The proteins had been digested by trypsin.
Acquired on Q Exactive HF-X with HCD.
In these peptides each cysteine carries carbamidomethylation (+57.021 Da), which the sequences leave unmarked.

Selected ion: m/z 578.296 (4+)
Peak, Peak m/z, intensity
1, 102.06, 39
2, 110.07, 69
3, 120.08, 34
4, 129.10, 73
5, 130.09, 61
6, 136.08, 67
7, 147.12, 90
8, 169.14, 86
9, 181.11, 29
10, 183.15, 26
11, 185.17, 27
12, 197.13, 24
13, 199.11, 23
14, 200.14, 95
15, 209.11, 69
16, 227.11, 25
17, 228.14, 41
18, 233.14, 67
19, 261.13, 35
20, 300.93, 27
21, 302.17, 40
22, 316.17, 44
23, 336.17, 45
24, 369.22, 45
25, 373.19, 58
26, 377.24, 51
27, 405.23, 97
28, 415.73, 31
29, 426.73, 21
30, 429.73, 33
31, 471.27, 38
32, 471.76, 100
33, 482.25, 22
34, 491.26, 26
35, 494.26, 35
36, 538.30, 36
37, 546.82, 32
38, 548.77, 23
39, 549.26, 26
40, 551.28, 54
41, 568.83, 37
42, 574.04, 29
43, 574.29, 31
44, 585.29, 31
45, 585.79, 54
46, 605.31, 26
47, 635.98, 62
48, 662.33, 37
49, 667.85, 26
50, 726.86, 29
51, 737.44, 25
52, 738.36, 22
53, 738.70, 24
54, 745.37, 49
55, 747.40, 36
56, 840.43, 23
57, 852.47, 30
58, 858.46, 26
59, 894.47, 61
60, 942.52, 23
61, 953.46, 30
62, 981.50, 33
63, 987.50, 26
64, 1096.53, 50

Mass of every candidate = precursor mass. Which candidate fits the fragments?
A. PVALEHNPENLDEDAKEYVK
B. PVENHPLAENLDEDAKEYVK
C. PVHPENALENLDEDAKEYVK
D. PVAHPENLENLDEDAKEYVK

D

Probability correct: 0.99
Peaks accounted for: {"immonium E": 102.06, "immonium H": 110.07, "y1-H2O+": 129.10, "y1-NH3+": 130.09, "immonium Y": 136.08, "y1+": 147.12, "a2+": 169.14, "int. AH-CO": 181.11, "b2+": 197.13, "int. PE-CO": 199.11, "int. AK": 200.14, "int. AH": 209.11, "int. PE": 227.11, "int. NL": 228.14, "b6++": 316.17, "y6++": 369.22, "b7++": 373.19, "a4+": 377.24, "b4+": 405.23, "y7++": 426.73, "b8++": 429.73, "y8-H2O++": 482.25, "y8++": 491.26, "b9++": 494.26, "y4+": 538.30, "y9++": 548.77, "b10++": 551.28, "parent-NH3++++": 574.04, "parent-NH3++++ 13C": 574.29, "y10++": 605.31, "y16+++": 635.98, "y11++": 662.33, "y12++": 726.86, "y6+": 737.44, "b7+": 745.37, "y14++": 840.43, "y7+": 852.47, "b8+": 858.46, "y16++": 953.46, "y8+": 981.50, "b9+": 987.50, "y9+": 1096.53}